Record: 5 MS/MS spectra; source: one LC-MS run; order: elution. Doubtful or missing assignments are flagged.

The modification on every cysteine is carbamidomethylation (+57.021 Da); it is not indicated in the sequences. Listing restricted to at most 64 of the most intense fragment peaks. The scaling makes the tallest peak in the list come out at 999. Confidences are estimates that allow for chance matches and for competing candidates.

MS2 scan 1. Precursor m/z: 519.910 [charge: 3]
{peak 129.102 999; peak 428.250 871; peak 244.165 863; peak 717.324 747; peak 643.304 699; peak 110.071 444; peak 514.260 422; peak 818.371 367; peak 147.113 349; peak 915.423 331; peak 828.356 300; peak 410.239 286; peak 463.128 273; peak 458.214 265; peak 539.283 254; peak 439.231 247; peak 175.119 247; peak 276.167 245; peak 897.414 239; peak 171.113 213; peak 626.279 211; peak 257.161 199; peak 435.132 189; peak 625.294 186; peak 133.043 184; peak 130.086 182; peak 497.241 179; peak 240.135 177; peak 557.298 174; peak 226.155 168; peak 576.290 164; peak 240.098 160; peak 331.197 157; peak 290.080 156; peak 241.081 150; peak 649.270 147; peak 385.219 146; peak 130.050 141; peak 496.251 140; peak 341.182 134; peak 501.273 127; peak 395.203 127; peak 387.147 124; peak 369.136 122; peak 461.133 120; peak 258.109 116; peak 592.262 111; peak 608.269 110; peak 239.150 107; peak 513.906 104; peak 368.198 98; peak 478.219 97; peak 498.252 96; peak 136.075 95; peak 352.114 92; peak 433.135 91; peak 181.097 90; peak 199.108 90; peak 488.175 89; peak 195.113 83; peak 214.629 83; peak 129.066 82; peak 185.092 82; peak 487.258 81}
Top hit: KQQQ[+0.9840]EPTCEPSPK, fairly confident, 95% or KQQ[+0.9840]QEPTCEPSPK, doubtful, 5%
Formula: C64H104N18O25S
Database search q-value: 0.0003
Peak annotations for the first candidate:
{peak 129.102 999 "y_1-H2O+"; peak 428.250 871 "y_4+"; peak 244.165 863 "y_2+"; peak 717.324 747 "y_6+"; peak 643.304 699 "b_5+"; peak 110.071 444 "none"; peak 514.260 422 "b_4+"; peak 818.371 367 "y_7+"; peak 147.113 349 "y_1+"; peak 915.423 331 "y_8+"; peak 828.356 300 "none"; peak 410.239 286 "y_4-H2O+"; peak 463.128 273 "none"; peak 458.214 265 "y_8++"; peak 539.283 254 "y_5-H2O+"; peak 439.231 247 "none"; peak 175.119 247 "none"; peak 276.167 245 "none"; peak 897.414 239 "y_8-H2O+"; peak 171.113 213 "internal PT-CO"; peak 626.279 211 "b_5-NH3+"; peak 257.161 199 "b_2+"; peak 435.132 189 "none"; peak 625.294 186 "b_5-H2O+"; peak 133.043 184 "Imm-C(cam)"; peak 130.086 182 "y_1-NH3+"; peak 497.241 179 "none"; peak 240.135 177 "b_2-NH3+"; peak 557.298 174 "y_5+"; peak 226.155 168 "y_2-H2O+"; peak 576.290 164 "none"; peak 240.098 160 "none"; peak 331.197 157 "y_3+"; peak 290.080 156 "internal CE"; peak 241.081 150 "none"; peak 649.270 147 "b_11-NH3++"; peak 385.219 146 "b_3+"; peak 130.050 141 "none"; peak 496.251 140 "b_4-H2O+"; peak 341.182 134 "none"; peak 501.273 127 "none"; peak 395.203 127 "none"; peak 387.147 124 "internal QQ[+0.9840]E"; peak 369.136 122 "none"; peak 461.133 120 "none"; peak 258.109 116 "internal QQ[+0.9840]"; peak 592.262 111 "none"; peak 608.269 110 "none"; peak 239.150 107 "b_2-H2O+"; peak 513.906 104 "prec-H2O+++"; peak 368.198 98 "none"; peak 478.219 97 "none"; peak 498.252 96 "none"; peak 136.075 95 "none"; peak 352.114 92 "none"; peak 433.135 91 "none"; peak 181.097 90 "internal PT-H2O"; peak 199.108 90 "internal PT"; peak 488.175 89 "none"; peak 195.113 83 "none"; peak 214.629 83 "y_4++"; peak 129.066 82 "none"; peak 185.092 82 "internal PS"; peak 487.258 81 "none"}

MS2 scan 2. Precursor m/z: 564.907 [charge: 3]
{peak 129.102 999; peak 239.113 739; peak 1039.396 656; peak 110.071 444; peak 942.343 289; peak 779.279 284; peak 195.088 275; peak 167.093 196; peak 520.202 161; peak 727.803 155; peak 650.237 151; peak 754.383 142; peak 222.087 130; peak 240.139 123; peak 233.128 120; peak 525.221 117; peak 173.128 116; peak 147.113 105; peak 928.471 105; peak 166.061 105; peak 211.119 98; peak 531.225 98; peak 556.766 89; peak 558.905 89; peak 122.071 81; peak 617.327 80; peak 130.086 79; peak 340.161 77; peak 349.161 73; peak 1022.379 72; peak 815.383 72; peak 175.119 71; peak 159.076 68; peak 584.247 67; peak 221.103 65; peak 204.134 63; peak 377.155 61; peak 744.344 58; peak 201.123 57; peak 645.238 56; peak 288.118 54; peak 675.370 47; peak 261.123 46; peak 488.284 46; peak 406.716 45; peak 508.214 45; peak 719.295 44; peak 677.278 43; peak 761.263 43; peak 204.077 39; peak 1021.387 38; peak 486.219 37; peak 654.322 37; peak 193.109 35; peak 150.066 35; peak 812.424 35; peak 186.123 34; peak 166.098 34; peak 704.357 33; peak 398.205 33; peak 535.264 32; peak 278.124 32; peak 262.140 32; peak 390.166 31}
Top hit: THTGEKPYGCSE[-18.0106]CGK, tentative, 45% or THTGEKPYGCS[-18.0106]ECGK, tentative, 40%
Peak annotations for the first candidate:
{peak 129.102 999 "y_1-H2O+"; peak 239.113 739 "b_2+"; peak 1039.396 656 "y_9+"; peak 110.071 444 "Imm-H"; peak 942.343 289 "y_8+"; peak 779.279 284 "y_7+"; peak 195.088 275 "none"; peak 167.093 196 "none"; peak 520.202 161 "y_9++"; peak 727.803 155 "y_13++"; peak 650.237 151 "none"; peak 754.383 142 "none"; peak 222.087 130 "none"; peak 240.139 123 "none"; peak 233.128 120 "internal PY-CO"; peak 525.221 117 "none"; peak 173.128 116 "none"; peak 147.113 105 "y_1+"; peak 928.471 105 "none"; peak 166.061 105 "none"; peak 211.119 98 "a_2+"; peak 531.225 98 "y_14+++"; peak 556.766 89 "none"; peak 558.905 89 "prec-H2O+++"; peak 122.071 81 "none"; peak 617.327 80 "none"; peak 130.086 79 "y_1-NH3+"; peak 340.161 77 "b_3+"; peak 349.161 73 "none"; peak 1022.379 72 "y_9-NH3+"; peak 815.383 72 "none"; peak 175.119 71 "none"; peak 159.076 68 "internal TG"; peak 584.247 67 "y_10++"; peak 221.103 65 "b_2-H2O+"; peak 204.134 63 "y_2+"; peak 377.155 61 "none"; peak 744.344 58 "none"; peak 201.123 57 "none"; peak 645.238 56 "none"; peak 288.118 54 "internal TGE"; peak 675.370 47 "none"; peak 261.123 46 "internal PY"; peak 488.284 46 "none"; peak 406.716 45 "none"; peak 508.214 45 "b_5-H2O+"; peak 719.295 44 "y_13-NH3++"; peak 677.278 43 "y_12++"; peak 761.263 43 "y_7-H2O+"; peak 204.077 39 "none"; peak 1021.387 38 "y_9-H2O+"; peak 486.219 37 "none"; peak 654.322 37 "b_6+"; peak 193.109 35 "none"; peak 150.066 35 "none"; peak 812.424 35 "none"; peak 186.123 34 "y_2-H2O+"; peak 166.098 34 "none"; peak 704.357 33 "none"; peak 398.205 33 "none"; peak 535.264 32 "none"; peak 278.124 32 "none"; peak 262.140 32 "none"; peak 390.166 31 "none"}

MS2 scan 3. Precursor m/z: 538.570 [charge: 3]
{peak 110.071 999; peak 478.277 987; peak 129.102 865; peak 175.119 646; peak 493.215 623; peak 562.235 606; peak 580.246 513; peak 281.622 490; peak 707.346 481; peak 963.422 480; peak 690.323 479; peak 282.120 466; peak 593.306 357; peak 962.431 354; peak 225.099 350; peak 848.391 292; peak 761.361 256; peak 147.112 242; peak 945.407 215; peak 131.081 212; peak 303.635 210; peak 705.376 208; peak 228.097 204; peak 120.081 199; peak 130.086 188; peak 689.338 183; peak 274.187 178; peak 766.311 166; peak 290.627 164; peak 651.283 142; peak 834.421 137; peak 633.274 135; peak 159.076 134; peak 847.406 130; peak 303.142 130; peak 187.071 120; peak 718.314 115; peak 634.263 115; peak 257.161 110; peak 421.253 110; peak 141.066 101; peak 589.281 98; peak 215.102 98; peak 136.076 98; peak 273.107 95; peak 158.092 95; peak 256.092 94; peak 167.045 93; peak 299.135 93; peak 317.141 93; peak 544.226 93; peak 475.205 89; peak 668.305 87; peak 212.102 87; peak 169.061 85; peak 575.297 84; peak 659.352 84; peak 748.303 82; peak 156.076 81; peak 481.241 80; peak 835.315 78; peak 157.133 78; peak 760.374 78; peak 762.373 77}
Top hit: HSGPNSADSAN[-17.0265]DGFVR, leaning, 65%
Peak annotations:
{peak 110.071 999 "Imm-H"; peak 478.277 987 "y_4+"; peak 129.102 865 "none"; peak 175.119 646 "y_1+"; peak 493.215 623 "b_5+"; peak 562.235 606 "b_6-H2O+"; peak 580.246 513 "b_6+"; peak 281.622 490 "b_6-H2O++"; peak 707.346 481 "none"; peak 963.422 480 "y_9+"; peak 690.323 479 "y_6+"; peak 282.120 466 "b_3+"; peak 593.306 357 "y_5+"; peak 962.431 354 "none"; peak 225.099 350 "b_2+"; peak 848.391 292 "y_8+"; peak 761.361 256 "y_7+"; peak 147.112 242 "none"; peak 945.407 215 "y_9-H2O+"; peak 131.081 212 "internal SA-CO"; peak 303.635 210 "none"; peak 705.376 208 "none"; peak 228.097 204 "none"; peak 120.081 199 "Imm-F"; peak 130.086 188 "none"; peak 689.338 183 "none"; peak 274.187 178 "y_2+"; peak 766.311 166 "b_8+"; peak 290.627 164 "b_6++"; peak 651.283 142 "b_7+"; peak 834.421 137 "none"; peak 633.274 135 "b_7-H2O+"; peak 159.076 134 "internal SA"; peak 847.406 130 "none"; peak 303.142 130 "none"; peak 187.071 120 "internal AD"; peak 718.314 115 "none"; peak 634.263 115 "b_7-NH3+"; peak 257.161 110 "y_2-NH3+"; peak 421.253 110 "y_3+"; peak 141.066 101 "internal AN[-17.0265]-CO"; peak 589.281 98 "none"; peak 215.102 98 "none"; peak 136.076 98 "none"; peak 273.107 95 "none"; peak 158.092 95 "y_1-NH3+"; peak 256.092 94 "internal SAN[-17.0265]"; peak 167.045 93 "none"; peak 299.135 93 "internal PNS"; peak 317.141 93 "b_7-H2O++"; peak 544.226 93 "none"; peak 475.205 89 "b_5-H2O+"; peak 668.305 87 "none"; peak 212.102 87 "internal PN"; peak 169.061 85 "internal AN[-17.0265]"; peak 575.297 84 "y_5-H2O+"; peak 659.352 84 "none"; peak 748.303 82 "b_8-H2O+"; peak 156.076 81 "none"; peak 481.241 80 "none"; peak 835.315 78 "none"; peak 157.133 78 "none"; peak 760.374 78 "none"; peak 762.373 77 "none"}

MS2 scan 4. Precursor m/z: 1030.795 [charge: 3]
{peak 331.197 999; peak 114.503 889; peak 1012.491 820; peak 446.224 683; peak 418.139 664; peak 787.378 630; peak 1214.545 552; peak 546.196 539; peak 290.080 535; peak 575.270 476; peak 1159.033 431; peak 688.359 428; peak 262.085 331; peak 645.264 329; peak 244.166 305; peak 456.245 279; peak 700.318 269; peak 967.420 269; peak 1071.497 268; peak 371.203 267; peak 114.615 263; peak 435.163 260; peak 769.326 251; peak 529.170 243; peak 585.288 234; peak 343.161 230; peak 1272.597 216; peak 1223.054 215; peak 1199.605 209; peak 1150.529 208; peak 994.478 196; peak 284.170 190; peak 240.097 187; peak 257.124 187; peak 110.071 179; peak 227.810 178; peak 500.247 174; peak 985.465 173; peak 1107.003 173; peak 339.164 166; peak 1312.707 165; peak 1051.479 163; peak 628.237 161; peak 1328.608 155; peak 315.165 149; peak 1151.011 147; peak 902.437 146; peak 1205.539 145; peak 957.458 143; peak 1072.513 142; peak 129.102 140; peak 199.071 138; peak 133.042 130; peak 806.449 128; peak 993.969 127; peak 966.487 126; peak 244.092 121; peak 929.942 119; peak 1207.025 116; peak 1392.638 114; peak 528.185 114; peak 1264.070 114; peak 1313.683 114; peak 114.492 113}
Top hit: CEQQVQSQDQENTSDLKNSEQIESHK isolated at M+1, confident, 99%
Formula: C122H197N39O53S
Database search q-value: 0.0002
Peak annotations:
{peak 331.197 999 "none"; peak 114.503 889 "none"; peak 1012.491 820 "none"; peak 446.224 683 "none"; peak 418.139 664 "b_3+"; peak 787.378 630 "none"; peak 1214.545 552 "y_21-NH3++"; peak 546.196 539 "b_4+"; peak 290.080 535 "b_2+"; peak 575.270 476 "none"; peak 1159.033 431 "y_20++"; peak 688.359 428 "none"; peak 262.085 331 "a_2+"; peak 645.264 329 "b_5+"; peak 244.166 305 "none"; peak 456.245 279 "none"; peak 700.318 269 "none"; peak 967.420 269 "none"; peak 1071.497 268 "y_9+"; peak 371.203 267 "y_3+"; peak 114.615 263 "none"; peak 435.163 260 "none"; peak 769.326 251 "none"; peak 529.170 243 "b_4-NH3+"; peak 585.288 234 "none"; peak 343.161 230 "none"; peak 1272.597 216 "y_22++"; peak 1223.054 215 "y_21++"; peak 1199.605 209 "y_10+"; peak 1150.529 208 "y_20-NH3++"; peak 994.478 196 "y_17++ 13C"; peak 284.170 190 "y_2+"; peak 240.097 187 "none"; peak 257.124 187 "internal QQ"; peak 110.071 179 "Imm-H"; peak 227.810 178 "none"; peak 500.247 174 "y_4+"; peak 985.465 173 "y_17-NH3++"; peak 1107.003 173 "y_19-NH3++"; peak 339.164 166 "none"; peak 1312.707 165 "none"; peak 1051.479 163 "y_18++"; peak 628.237 161 "b_5-NH3+"; peak 1328.608 155 "none"; peak 315.165 149 "internal VQS"; peak 1151.011 147 "none"; peak 902.437 146 "none"; peak 1205.539 145 "none"; peak 957.458 143 "y_8+"; peak 1072.513 142 "none"; peak 129.102 140 "y_1-H2O+"; peak 199.071 138 "none"; peak 133.042 130 "a_1+"; peak 806.449 128 "none"; peak 993.969 127 "y_17++"; peak 966.487 126 "none"; peak 244.092 121 "internal QD"; peak 929.942 119 "y_16++"; peak 1207.025 116 "none"; peak 1392.638 114 "none"; peak 528.185 114 "b_4-H2O+"; peak 1264.070 114 "y_22-NH3++"; peak 1313.683 114 "none"; peak 114.492 113 "none"}

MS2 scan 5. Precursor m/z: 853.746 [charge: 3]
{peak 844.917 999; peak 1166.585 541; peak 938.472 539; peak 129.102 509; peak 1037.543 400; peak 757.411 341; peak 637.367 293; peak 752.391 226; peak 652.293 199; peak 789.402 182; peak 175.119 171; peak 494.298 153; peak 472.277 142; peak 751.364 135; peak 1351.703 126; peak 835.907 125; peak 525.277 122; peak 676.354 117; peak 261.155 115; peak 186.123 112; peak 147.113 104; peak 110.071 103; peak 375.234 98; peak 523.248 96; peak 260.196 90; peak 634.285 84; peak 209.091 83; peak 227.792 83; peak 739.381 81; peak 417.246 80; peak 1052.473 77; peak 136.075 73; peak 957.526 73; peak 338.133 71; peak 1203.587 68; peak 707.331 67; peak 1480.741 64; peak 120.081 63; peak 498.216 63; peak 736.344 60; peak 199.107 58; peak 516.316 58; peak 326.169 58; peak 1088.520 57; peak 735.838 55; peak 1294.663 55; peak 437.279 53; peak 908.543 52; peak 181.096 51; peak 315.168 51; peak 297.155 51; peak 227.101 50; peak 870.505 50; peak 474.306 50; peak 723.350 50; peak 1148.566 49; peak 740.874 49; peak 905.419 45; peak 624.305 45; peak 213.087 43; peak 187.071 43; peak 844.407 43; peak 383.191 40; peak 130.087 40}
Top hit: ASDDDEKKGAAGPLDMSLPSTPDIK isolated at M+1, fairly confident, 90%
Formula: C107H176N28O42S
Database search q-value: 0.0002
Peak annotations:
{peak 844.917 999 "none"; peak 1166.585 541 "none"; peak 938.472 539 "none"; peak 129.102 509 "y_1-H2O+"; peak 1037.543 400 "none"; peak 757.411 341 "y_7+"; peak 637.367 293 "none"; peak 752.391 226 "none"; peak 652.293 199 "none"; peak 789.402 182 "none"; peak 175.119 171 "none"; peak 494.298 153 "none"; peak 472.277 142 "y_4+"; peak 751.364 135 "none"; peak 1351.703 126 "none"; peak 835.907 125 "none"; peak 525.277 122 "none"; peak 676.354 117 "none"; peak 261.155 115 "none"; peak 186.123 112 "none"; peak 147.113 104 "y_1+"; peak 110.071 103 "none"; peak 375.234 98 "none"; peak 523.248 96 "none"; peak 260.196 90 "y_2+"; peak 634.285 84 "none"; peak 209.091 83 "none"; peak 227.792 83 "none"; peak 739.381 81 "none"; peak 417.246 80 "none"; peak 1052.473 77 "none"; peak 136.075 73 "none"; peak 957.526 73 "y_9+"; peak 338.133 71 "none"; peak 1203.587 68 "y_11+"; peak 707.331 67 "none"; peak 1480.741 64 "none"; peak 120.081 63 "none"; peak 498.216 63 "none"; peak 736.344 60 "b_15++ 13C"; peak 199.107 58 "none"; peak 516.316 58 "none"; peak 326.169 58 "none"; peak 1088.520 57 "none"; peak 735.838 55 "b_15++"; peak 1294.663 55 "none"; peak 437.279 53 "none"; peak 908.543 52 "none"; peak 181.096 51 "none"; peak 315.168 51 "none"; peak 297.155 51 "none"; peak 227.101 50 "none"; peak 870.505 50 "none"; peak 474.306 50 "none"; peak 723.350 50 "none"; peak 1148.566 49 "none"; peak 740.874 49 "none"; peak 905.419 45 "none"; peak 624.305 45 "none"; peak 213.087 43 "none"; peak 187.071 43 "none"; peak 844.407 43 "none"; peak 383.191 40 "none"; peak 130.087 40 "y_1-NH3+"}

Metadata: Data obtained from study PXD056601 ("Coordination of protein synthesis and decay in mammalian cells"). Sample organism: Mus musculus. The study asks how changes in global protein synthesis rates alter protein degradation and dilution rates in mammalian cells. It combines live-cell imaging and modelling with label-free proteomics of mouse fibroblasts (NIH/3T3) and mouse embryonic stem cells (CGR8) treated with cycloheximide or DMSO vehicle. FASP digestion (TCEP reduction, iodoacetamide alkylation, trypsin/LysC), C18 StageTip desalting; nanoLC on 50 cm C18 column, 150 min gradient, Orbitrap Exploris 480, data-dependent HCD acquisition, label-free quantification. The digest was prepared with trypsin. Mass spectrometer Orbitrap Exploris 480, fragmentation HCD.